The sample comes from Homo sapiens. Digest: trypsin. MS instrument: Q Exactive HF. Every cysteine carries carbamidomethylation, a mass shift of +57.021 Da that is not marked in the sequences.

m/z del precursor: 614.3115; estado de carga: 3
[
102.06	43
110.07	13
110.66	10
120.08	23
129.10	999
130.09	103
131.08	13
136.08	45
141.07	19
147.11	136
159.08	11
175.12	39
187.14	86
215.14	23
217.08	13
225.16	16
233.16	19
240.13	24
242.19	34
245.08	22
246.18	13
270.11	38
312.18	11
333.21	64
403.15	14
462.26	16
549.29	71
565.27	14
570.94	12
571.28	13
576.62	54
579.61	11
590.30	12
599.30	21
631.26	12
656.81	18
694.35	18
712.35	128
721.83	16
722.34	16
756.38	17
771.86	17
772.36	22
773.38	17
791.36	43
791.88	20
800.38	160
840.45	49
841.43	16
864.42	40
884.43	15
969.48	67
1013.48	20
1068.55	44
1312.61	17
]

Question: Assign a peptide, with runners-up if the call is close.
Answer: LKGTEDEVEKYSESVK
Estimated confidence: 99%
Alternatives: none close

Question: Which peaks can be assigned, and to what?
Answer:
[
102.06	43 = immonium E
110.07	13 = unknown
110.66	10 = unknown
120.08	23 = unknown
129.10	999 = y1-H2O
130.09	103 = y1-NH3
131.08	13 = internal GT-CO
136.08	45 = immonium Y
141.07	19 = internal GT-H2O
147.11	136 = y1
159.08	11 = internal GT
175.12	39 = unknown
187.14	86 = unknown
215.14	23 = unknown
217.08	13 = internal SE
225.16	16 = b2-NH3
233.16	19 = unknown
240.13	24 = unknown
242.19	34 = b2
245.08	22 = internal ED
246.18	13 = y2
270.11	38 = unknown
312.18	11 = unknown
333.21	64 = y3
403.15	14 = internal GTED
462.26	16 = y4
549.29	71 = y5
565.27	14 = unknown
570.94	12 = unknown
571.28	13 = unknown
576.62	54 = y15(3+)
579.61	11 = unknown
590.30	12 = y10-H2O(2+)
599.30	21 = y10(2+)
631.26	12 = unknown
656.81	18 = y11(2+)
694.35	18 = y6-H2O
712.35	128 = y6
721.83	16 = unknown
722.34	16 = unknown
756.38	17 = unknown
771.86	17 = y13(2+)
772.36	22 = y13(2+)+i
773.38	17 = unknown
791.36	43 = y14-H2O(2+)
791.88	20 = unknown
800.38	160 = y14(2+)
840.45	49 = y7
841.43	16 = unknown
864.42	40 = y15(2+)
884.43	15 = unknown
969.48	67 = y8
1013.48	20 = unknown
1068.55	44 = y9
1312.61	17 = y11
]